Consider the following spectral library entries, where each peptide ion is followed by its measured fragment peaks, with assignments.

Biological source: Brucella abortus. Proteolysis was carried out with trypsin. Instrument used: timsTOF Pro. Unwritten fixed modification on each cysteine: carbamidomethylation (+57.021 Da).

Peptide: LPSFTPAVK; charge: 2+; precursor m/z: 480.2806
BEGIN PEAKS
(238.822 0.02)
(272.178 0.04)
(276.087 0.02)
(281.799 0.03)
(283.613 0.02)
(283.813 0.02)
(294.136 0.02)
(313.107 0.02)
(324.184 0.03)
(331.683 0.02)
(357.185 0.02)
(369.777 0.02)
(369.801 0.12)
(369.823 0.02)
(371.796 0.57)
(389.807 0.02)
(391.259 0.02)
(399.813 0.02)
(400.803 0.02)
(407.212 0.04)
(414.269 0.04) = y4
(423.741 0.21) = y8++
(427.828 0.02)
(428.221 0.02)
(433.187 0.02)
(443.128 0.02)
(443.802 0.14)
(444.692 0.02)
(444.800 0.07)
(444.815 0.03)
(445.796 1.00)
(451.184 0.02)
(453.120 0.02)
(459.133 0.02)
(459.310 0.02)
(504.248 0.03)
(515.318 0.03) = y5
(516.321 0.03)
(528.273 0.02) = b5-H2O
(561.207 0.02)
(561.299 0.03)
(562.325 0.02)
(587.348 0.02)
(596.201 0.02)
(608.340 0.02)
(656.376 0.02)
(662.374 0.03) = y6
(684.286 0.02)
(685.351 0.02)
(687.372 0.02)
(690.364 0.02)
(691.365 0.03)
(698.326 0.02)
(702.379 0.06)
(732.367 0.02)
(749.388 0.02)
(749.418 0.10) = y7
(760.416 0.03)
(789.426 0.02)
(815.469 0.03)
(846.465 0.03)
(846.476 0.22) = y8
(847.394 0.03)
(848.473 0.02)
END PEAKS
Confidence in the match: near certain